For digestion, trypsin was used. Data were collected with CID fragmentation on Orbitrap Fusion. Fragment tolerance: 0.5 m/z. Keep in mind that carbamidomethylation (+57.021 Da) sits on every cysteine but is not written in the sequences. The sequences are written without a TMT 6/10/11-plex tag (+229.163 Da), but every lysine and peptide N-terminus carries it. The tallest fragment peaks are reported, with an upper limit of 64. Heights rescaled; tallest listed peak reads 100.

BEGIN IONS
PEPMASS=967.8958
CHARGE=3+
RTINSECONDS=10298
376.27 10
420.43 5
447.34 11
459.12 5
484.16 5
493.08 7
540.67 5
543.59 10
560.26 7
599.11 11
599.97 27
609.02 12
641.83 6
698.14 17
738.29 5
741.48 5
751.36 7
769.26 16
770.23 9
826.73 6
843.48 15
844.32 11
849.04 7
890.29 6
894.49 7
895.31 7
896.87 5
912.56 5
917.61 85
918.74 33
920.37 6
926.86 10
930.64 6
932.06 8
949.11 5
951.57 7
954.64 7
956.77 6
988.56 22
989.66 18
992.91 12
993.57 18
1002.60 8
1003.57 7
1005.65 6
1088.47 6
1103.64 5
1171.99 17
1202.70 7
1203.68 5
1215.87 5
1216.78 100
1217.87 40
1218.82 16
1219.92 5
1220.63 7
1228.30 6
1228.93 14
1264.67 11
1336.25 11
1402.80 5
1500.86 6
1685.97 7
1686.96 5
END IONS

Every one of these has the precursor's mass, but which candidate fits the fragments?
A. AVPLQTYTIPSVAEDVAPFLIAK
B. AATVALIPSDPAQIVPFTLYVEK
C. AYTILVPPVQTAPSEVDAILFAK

Final answer: A, AVPLQTYTIPSVAEDVAPFLIAK.

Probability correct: 99%
Fragment ions:
ion	m/z
b9+	1216.78
y6+	917.61
b9+ isotope	1217.87
y6+ isotope	918.74
y7+	988.56
b20++	1171.99
y14++	843.48
b17++	992.91
b9++	609.02
y2+	447.34
y1+	376.27
b7+	1002.60
y9+	1202.70
y12++	751.36
y3+	560.26
y14+	1685.97
b7+ isotope	1003.57
b21++	1228.30
y11+	1402.80
y14+ isotope	1686.96
b12-H2O++	741.48
y9+ isotope	1203.68
b8+	1103.64